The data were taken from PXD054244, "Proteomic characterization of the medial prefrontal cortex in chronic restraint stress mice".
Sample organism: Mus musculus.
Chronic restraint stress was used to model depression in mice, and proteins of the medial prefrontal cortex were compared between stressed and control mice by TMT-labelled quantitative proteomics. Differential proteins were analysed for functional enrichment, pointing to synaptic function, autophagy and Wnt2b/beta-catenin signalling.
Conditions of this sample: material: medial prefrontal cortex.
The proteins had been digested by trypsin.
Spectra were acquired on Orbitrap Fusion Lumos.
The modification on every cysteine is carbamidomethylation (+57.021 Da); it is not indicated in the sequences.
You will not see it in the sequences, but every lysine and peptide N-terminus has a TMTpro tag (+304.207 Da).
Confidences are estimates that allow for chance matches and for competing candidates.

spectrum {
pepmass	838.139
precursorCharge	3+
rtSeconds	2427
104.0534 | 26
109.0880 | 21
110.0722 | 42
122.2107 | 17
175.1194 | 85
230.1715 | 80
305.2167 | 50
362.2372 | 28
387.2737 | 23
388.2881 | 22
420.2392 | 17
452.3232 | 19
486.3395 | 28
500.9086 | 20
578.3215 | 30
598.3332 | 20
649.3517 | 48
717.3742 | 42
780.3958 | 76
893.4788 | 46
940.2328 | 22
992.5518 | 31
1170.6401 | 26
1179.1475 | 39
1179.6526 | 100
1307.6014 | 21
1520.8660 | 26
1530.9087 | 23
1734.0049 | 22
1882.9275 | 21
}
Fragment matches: 175.1194 is y_1, 780.3958 is b_5, 305.2167 is intact tag, 649.3517 is b_4, 893.4788 is b_6, 992.5518 is b_7, 578.3215 is b_3, 362.2372 is b_1, 486.3395 is y_4, 1520.8660 is y_10, 104.0534 is immonium M, 387.2737 is y_3
Best hit: GESAMLVENTKEEVIVR (confident, 99%)
Calculated monoisotopic mass: 2511.3864 Da | Bond coverage: 9 of 16 | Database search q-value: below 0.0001 | Protein: Reticulon-4 (Rtn4, Q99P72) | Position in protein: 294-310 | Species: Mus musculus | Precursor neutral mass: 2511.395 Da | Residues the ladder does not order: E2-S3, E8-E13, I15-V16